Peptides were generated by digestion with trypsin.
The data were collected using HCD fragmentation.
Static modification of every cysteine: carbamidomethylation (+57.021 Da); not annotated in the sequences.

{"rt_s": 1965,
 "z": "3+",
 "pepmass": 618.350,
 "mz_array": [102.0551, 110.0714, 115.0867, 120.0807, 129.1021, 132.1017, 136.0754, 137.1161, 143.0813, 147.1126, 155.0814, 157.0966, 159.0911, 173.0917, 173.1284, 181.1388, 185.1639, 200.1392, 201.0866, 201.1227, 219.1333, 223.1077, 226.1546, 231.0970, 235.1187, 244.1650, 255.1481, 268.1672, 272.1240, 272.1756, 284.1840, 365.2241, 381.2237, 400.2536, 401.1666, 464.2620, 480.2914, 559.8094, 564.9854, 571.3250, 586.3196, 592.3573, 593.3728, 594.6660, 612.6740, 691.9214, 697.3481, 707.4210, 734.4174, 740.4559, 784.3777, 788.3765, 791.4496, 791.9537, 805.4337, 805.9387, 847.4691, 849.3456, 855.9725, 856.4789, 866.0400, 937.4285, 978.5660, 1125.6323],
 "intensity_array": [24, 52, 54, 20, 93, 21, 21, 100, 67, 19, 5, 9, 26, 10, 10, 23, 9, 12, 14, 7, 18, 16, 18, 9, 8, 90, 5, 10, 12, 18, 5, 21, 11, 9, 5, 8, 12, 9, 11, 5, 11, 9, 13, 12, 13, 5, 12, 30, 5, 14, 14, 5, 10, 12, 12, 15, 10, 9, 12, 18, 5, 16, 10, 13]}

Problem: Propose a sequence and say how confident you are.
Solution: AAEEAKKFGTINIVHPK
Match probability: 99%
Lower-ranked matches: none close

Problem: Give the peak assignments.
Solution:
* 102.0551 = immonium E
* 110.0714 = immonium H
* 115.0867 = a2+
* 120.0807 = immonium F
* 129.1021 = y1-H2O+
* 143.0813 = b2+
* 147.1126 = y1+
* 226.1546 = y2-H2O+
* 244.1650 = y2+
* 272.1240 = b3+
* 381.2237 = y3+
* 401.1666 = b4+
* 464.2620 = int. NIVH
* 480.2914 = y4+
* 593.3728 = y5+
* 594.6660 = y16+++
* 612.6740 = precursor-NH3+++
* 707.4210 = y6+
* 791.4496 = y14++
* 791.9537 = y14++ isotope
* 805.4337 = b15++
* 805.9387 = b15++ isotope
* 847.4691 = y15-NH3++
* 855.9725 = y15++
* 856.4789 = y15++ isotope
* 978.5660 = y9+
* 1125.6323 = y10+